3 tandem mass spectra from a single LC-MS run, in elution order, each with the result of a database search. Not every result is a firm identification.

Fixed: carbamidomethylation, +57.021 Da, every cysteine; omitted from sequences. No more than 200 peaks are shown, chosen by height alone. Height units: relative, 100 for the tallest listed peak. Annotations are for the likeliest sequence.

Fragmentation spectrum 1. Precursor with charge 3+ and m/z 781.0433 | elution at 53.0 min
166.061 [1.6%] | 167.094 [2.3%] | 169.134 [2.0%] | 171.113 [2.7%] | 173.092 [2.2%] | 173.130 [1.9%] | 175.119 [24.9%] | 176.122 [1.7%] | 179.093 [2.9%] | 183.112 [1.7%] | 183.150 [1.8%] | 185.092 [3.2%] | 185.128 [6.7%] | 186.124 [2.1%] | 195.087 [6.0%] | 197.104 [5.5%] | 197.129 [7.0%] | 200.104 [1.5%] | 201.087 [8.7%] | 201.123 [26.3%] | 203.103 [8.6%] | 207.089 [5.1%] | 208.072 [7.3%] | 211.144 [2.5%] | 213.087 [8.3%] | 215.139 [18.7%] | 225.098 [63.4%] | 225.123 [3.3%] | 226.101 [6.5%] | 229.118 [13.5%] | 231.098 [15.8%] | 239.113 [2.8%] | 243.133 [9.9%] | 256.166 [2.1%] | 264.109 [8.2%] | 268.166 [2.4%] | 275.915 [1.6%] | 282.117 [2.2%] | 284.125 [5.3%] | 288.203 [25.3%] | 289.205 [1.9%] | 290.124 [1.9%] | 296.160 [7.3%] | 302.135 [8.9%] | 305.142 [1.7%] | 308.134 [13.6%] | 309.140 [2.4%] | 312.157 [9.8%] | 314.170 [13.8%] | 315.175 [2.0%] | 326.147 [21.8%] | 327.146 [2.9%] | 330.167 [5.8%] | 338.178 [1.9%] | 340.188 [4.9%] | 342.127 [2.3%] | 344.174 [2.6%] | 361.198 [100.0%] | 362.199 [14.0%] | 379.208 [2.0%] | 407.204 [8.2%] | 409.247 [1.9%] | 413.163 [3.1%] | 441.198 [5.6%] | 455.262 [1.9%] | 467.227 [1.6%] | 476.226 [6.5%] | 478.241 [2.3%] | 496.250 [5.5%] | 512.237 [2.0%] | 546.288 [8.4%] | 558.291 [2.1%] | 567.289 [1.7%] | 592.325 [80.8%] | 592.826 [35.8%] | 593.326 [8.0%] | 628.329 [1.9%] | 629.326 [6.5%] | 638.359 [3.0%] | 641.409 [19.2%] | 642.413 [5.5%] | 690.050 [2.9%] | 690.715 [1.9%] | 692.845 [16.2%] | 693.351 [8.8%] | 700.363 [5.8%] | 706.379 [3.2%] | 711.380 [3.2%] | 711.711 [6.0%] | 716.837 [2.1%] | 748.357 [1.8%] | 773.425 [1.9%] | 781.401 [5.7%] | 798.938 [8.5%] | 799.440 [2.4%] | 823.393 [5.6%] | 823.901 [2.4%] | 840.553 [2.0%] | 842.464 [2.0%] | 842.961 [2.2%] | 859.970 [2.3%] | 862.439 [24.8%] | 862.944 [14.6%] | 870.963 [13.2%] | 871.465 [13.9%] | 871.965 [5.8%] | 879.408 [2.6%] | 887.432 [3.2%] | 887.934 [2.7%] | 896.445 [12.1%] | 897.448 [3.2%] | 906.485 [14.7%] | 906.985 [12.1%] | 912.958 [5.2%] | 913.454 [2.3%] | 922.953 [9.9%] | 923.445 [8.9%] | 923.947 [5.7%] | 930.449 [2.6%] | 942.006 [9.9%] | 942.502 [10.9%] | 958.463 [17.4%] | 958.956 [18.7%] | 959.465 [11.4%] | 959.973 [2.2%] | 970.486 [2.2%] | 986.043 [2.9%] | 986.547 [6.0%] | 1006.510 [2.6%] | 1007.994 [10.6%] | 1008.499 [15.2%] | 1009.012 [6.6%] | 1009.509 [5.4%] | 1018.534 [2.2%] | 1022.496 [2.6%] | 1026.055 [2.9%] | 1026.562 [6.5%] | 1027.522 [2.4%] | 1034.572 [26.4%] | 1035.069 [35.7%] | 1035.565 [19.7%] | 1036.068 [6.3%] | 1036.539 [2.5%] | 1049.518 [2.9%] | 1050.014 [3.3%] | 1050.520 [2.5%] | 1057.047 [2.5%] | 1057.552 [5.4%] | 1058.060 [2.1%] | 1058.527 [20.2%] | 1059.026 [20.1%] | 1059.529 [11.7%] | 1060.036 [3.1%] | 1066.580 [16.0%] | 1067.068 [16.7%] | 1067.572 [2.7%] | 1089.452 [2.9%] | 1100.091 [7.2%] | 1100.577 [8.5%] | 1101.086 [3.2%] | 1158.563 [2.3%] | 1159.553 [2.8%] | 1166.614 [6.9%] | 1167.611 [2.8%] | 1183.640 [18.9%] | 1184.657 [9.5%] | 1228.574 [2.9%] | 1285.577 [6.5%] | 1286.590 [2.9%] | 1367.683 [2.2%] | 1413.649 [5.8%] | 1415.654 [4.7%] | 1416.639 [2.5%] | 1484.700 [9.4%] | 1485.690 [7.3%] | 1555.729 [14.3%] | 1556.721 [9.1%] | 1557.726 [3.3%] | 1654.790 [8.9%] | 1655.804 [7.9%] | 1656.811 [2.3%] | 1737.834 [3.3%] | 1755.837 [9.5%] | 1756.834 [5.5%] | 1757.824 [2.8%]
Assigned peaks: y1 at 175.119, y2 at 361.198, y3 at 476.226, y13^2 at 716.837, y16^2 at 823.393, y17^2 at 887.432, y18^2 at 922.953, y19^2 at 958.463, y20^2 at 1007.994, y21^2 at 1058.527, b2 at 225.098, b3 at 326.147, b5 at 496.250, b6 at 567.289, y2-NH3 at 344.174, y9-NH3 at 1089.452, y13-NH3 at 1415.654, y17-H2O at 1755.837, y21-H2O^2 at 1049.518, b2-H2O at 207.089, b3-H2O at 308.134, b4-H2O at 407.204, b5-H2O at 478.241, a2 at 197.104, int. AAL at 256.166, y1 isotope at 176.122, b2 isotope at 226.101, b3-H2O isotope at 309.140, y2 isotope at 362.199, y16^2 isotope at 823.901, y17^2 isotope at 887.934, y19^2 isotope at 958.956, y19^2 2nd isotope at 959.465, y19^2 3rd isotope at 959.973, y20^2 isotope at 1008.499, y21-H2O^2 isotope at 1050.014, y21-H2O^2 2nd isotope at 1050.520, y21^2 isotope at 1059.026, y21^2 2nd isotope at 1059.529, y21^2 3rd isotope at 1060.036, y17-H2O isotope at 1756.834, y17-H2O 2nd isotope at 1757.824
Likeliest peptide: SHTVAAQGGVAAALGNMGRDDWR picked at isotope +1 90%
PTMs: none | Molecular formula: C97H154N34O32S

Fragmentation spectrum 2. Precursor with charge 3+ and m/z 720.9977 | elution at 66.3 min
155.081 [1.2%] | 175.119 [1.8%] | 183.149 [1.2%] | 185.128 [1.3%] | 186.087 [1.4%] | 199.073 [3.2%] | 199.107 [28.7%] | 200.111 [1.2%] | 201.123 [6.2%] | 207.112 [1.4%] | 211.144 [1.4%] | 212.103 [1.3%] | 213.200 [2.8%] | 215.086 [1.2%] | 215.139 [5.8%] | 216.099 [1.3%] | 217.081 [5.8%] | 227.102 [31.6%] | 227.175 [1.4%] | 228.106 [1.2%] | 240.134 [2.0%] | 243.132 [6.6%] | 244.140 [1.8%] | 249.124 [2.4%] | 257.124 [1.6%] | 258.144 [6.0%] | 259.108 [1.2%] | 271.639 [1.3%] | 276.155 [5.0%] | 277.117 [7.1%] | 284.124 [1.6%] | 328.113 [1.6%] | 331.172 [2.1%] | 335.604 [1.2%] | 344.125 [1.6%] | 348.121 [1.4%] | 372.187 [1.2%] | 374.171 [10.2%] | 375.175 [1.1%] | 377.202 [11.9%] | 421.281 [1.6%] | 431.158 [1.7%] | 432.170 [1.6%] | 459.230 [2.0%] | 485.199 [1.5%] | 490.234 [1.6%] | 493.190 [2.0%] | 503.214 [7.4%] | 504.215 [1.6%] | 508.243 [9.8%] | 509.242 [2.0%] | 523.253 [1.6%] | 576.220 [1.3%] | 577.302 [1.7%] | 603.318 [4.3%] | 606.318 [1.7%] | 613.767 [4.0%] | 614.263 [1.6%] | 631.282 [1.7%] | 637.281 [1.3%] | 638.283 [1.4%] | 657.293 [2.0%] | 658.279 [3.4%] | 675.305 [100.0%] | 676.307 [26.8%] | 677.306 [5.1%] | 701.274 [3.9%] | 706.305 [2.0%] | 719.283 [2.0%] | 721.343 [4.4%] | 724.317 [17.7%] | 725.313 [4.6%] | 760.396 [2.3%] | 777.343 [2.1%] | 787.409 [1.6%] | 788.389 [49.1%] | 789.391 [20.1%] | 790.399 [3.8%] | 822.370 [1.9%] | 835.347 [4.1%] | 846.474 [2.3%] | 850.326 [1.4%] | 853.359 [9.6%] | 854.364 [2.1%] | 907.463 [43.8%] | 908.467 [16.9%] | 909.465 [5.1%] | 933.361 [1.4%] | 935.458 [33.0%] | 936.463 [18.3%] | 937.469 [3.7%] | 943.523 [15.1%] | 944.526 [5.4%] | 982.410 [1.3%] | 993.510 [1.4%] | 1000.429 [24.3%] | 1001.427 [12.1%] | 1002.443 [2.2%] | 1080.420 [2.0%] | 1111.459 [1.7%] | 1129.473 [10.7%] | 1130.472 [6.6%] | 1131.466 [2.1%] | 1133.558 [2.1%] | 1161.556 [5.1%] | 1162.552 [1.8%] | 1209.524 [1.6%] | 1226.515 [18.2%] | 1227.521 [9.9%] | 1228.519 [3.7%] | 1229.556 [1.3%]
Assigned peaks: nothing assigned
Likeliest peptide: no reliable match

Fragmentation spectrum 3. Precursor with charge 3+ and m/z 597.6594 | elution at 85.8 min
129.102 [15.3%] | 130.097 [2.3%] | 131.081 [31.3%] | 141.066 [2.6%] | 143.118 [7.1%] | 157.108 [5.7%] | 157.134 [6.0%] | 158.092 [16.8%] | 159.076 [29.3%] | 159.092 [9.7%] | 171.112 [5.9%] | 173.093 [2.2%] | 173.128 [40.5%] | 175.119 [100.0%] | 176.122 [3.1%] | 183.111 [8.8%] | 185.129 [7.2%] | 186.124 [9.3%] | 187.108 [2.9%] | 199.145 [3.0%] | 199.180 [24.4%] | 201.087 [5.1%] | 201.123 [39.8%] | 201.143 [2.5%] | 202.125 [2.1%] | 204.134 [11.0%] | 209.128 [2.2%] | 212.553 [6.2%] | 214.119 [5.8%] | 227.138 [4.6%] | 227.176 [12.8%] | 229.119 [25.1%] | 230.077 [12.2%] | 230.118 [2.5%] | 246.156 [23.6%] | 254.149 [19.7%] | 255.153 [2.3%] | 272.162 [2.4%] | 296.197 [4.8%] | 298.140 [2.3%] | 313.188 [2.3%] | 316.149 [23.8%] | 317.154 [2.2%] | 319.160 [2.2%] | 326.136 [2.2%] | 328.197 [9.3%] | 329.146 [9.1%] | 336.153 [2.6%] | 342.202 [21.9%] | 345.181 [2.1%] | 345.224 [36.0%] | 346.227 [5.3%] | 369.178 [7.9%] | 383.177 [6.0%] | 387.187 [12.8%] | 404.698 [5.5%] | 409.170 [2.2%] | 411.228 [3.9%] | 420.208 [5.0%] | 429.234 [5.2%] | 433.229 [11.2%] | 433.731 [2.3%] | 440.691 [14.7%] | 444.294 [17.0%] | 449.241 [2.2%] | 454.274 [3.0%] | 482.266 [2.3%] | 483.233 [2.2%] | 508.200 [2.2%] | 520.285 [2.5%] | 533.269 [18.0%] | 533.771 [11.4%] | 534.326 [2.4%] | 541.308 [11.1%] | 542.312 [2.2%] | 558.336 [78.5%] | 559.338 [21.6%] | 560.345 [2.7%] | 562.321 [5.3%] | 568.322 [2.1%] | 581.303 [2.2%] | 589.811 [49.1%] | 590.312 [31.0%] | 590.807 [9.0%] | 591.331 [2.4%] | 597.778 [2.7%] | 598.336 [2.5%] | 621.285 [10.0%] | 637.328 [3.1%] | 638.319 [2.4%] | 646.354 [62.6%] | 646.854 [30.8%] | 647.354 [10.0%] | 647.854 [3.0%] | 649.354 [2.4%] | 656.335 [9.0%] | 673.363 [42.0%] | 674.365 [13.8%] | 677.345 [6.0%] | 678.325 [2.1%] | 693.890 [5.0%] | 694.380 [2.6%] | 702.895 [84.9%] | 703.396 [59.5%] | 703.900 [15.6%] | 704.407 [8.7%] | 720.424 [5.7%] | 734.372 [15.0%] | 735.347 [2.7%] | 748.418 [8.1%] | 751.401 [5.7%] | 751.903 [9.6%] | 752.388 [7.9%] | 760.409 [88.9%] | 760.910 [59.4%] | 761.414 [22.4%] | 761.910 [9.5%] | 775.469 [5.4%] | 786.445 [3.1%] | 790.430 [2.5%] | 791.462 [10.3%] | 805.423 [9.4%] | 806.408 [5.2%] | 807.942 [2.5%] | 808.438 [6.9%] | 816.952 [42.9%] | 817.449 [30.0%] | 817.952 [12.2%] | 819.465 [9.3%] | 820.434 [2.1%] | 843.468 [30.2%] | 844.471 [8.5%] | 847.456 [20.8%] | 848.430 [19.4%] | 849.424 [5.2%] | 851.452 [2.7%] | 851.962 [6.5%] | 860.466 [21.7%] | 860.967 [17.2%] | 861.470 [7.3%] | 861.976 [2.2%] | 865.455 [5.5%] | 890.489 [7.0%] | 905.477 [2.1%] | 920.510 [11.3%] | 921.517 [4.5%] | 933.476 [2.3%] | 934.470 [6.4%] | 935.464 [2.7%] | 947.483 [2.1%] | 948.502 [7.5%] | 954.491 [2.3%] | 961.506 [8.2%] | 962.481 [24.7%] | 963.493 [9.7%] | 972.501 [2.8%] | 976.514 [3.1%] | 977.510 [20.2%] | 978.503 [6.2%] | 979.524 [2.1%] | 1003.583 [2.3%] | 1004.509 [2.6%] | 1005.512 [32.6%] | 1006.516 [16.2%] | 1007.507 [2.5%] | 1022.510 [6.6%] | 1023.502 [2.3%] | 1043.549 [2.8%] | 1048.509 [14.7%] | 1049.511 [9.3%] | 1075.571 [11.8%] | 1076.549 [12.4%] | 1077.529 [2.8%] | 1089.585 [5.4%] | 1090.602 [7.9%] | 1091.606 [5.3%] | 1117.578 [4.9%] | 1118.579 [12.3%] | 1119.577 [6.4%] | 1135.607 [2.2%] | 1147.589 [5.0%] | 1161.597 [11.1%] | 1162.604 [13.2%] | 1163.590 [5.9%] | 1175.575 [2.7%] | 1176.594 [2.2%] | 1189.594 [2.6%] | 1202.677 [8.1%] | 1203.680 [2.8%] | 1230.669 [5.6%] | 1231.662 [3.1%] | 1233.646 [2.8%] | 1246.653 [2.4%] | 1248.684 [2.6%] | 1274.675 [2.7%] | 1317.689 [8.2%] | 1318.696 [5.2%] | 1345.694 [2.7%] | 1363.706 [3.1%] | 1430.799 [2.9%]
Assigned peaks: y1 at 175.119, y2 at 246.156, y3 at 345.224, y4 at 444.294, y5 at 558.336, y6 at 673.363, y7 at 786.445, y8 at 843.468, y10^2 at 533.269, y11^2 at 589.811, y12^2 at 646.354, y13^2 at 702.895, y14^2 at 760.409, y15^2 at 816.952, y16^2 at 860.466, b2 at 159.076, b3 at 272.162, b4 at 387.187, b9 at 948.502, y1-H2O at 157.108, y1-NH3 at 158.092, y3-NH3 at 328.197, y5-NH3 at 541.308, y6-NH3 at 656.335, y10-NH3 at 1048.509, y11-NH3 at 1161.597, y11-NH3^2 at 581.303, y12-NH3 at 1274.675, y13-H2O^2 at 693.890, y13-NH3^2 at 694.380, y14-H2O^2 at 751.401, y15-H2O^2 at 807.942, y15-NH3^2 at 808.438, b2-H2O at 141.066, b3-H2O at 254.149, b4-H2O at 369.178, b5-H2O at 482.266, a2 at 131.081, a9 at 920.510, int. GI-CO at 143.118, int. LA-CO at 157.134, int. GI at 171.112, int. SI-CO at 173.128, int. SI-H2O at 183.111, int. LA at 185.129, int. NV-CO at 186.124, int. VV at 199.145, int. LL-CO at 199.180, int. SI at 201.123, int. NV at 214.119, int. LL at 227.176, int. ID at 229.119, int. DN at 230.077, int. SID-H2O at 298.140, int. NVV at 313.188, int. SID at 316.149, int. DNV at 329.146, int. LAE(na) at 336.153, int. IDL at 342.202, int. SIDL at 429.234, y1 isotope at 176.122, int. SI isotope at 202.125, b3-H2O isotope at 255.153, int. SID isotope at 317.154, y3 isotope at 346.227, y10^2 isotope at 533.771, y5-NH3 isotope at 542.312, y5 isotope at 559.338, y5 2nd isotope at 560.345, y11^2 isotope at 590.312, y12^2 isotope at 646.854, y12^2 2nd isotope at 647.354, y12^2 3rd isotope at 647.854, y6 isotope at 674.365, y13^2 isotope at 703.396, y13^2 2nd isotope at 703.900, y13^2 3rd isotope at 704.407, y14-H2O^2 isotope at 751.903, y14^2 isotope at 760.910, y14^2 2nd isotope at 761.414, y14^2 3rd isotope at 761.910, y15^2 isotope at 817.449, y15^2 2nd isotope at 817.952, y8 isotope at 844.471, y16^2 isotope at 860.967, y16^2 2nd isotope at 861.470, y16^2 3rd isotope at 861.976, a9 isotope at 921.517, y10-NH3 isotope at 1049.511, y11-NH3 isotope at 1162.604
Likeliest peptide: ASIDLLLAEGIDNVVAR and a sodium ion in place of a proton (+21.982 Da), position not fixed by the fragments 90%

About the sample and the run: Taxon: Hyphomicrobium sp. MC8b. Recorded for this sample: strain: MC8b; material: cells; medium: mineral minimal medium; time: exponential phase; genome: PRJEB40967. Protein digestion was performed with trypsin. MS used: Q Exactive HF.